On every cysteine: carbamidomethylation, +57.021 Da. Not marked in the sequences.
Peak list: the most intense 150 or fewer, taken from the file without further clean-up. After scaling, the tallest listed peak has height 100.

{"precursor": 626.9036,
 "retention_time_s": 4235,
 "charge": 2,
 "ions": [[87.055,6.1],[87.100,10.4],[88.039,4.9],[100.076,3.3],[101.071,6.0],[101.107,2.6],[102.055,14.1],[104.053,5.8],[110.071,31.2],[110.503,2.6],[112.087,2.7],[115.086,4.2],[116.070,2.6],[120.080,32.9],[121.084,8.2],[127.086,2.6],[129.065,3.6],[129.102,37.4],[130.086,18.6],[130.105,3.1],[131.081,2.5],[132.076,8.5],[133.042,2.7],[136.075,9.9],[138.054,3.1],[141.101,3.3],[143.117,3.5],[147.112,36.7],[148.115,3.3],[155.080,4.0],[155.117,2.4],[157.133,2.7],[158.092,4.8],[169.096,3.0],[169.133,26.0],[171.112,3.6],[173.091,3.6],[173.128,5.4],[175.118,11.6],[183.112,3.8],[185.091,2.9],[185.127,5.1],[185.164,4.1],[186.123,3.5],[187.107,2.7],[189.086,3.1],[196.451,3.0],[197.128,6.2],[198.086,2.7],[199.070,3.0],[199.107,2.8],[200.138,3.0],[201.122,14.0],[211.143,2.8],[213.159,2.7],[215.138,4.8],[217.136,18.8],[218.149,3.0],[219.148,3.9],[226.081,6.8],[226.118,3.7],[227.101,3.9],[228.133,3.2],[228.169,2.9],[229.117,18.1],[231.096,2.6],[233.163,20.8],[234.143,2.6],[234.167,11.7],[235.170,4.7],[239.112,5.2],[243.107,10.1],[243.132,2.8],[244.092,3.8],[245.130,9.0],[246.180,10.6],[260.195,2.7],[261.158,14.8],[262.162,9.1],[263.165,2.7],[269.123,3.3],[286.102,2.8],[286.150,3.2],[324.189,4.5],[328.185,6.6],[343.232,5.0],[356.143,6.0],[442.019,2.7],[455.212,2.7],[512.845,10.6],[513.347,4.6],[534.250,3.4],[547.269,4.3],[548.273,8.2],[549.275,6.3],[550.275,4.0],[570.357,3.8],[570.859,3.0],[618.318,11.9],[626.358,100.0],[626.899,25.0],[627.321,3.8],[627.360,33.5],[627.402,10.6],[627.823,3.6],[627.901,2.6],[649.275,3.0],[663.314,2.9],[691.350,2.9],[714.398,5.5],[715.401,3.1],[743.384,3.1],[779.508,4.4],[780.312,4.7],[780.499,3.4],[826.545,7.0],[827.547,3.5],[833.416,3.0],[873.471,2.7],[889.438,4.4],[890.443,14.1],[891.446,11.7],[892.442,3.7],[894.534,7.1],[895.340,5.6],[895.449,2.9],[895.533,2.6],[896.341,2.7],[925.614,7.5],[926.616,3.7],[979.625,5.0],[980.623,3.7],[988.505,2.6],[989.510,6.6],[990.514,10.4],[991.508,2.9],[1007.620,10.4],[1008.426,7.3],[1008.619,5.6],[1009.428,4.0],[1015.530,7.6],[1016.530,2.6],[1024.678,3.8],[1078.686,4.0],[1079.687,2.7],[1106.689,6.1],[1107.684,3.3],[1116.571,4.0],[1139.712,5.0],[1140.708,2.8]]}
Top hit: IDVVTRPLIVK
Confidence in the match: firm
Mods: none | Chemical formula: C58H105N15O15 | Theoretical neutral mass: 1251.7915 Da | Bond coverage: 7 of 10 | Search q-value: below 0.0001 | Residues the ladder does not order: T5-L8
Explained peaks: 88.039 = immonium D, 101.107 = immonium K, 112.087 = immonium R-NH3, 129.102 = y1-H2O+, 130.086 = y1-NH3+, 130.105 = y1-H2O+ iso1, 147.112 = y1+, 148.115 = y1+ iso1, 201.122 = a2+, 228.169 = y2-H2O+, 229.117 = b2+, 246.180 = y2+, 328.185 = b3+, 512.845 = y9++, 513.347 = y9++ iso1, 570.357 = y10++, 570.859 = y10++ iso1, 626.899 = prec++, 627.402 = prec++ iso1, 627.901 = prec++ iso2, 826.545 = y7+, 827.547 = y7+ iso1, 894.534 = b8+, 895.533 = b8+ iso1, 925.614 = y8+, 926.616 = y8+ iso1, 979.625 = a9+, 980.623 = a9+ iso1, 1007.620 = b9+, 1008.619 = b9+ iso1, 1024.678 = y9+, 1078.686 = a10+, 1079.687 = a10+ iso1, 1106.689 = b10+, 1107.684 = b10+ iso1, 1139.712 = y10+, 1140.708 = y10+ iso1

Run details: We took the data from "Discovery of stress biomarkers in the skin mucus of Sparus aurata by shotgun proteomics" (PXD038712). organism=Sparus aurata. Sample conditions: material: skin mucus; treatment: hypoxia. Protein cleavage by trypsin. Mass spectrometer: Q Exactive.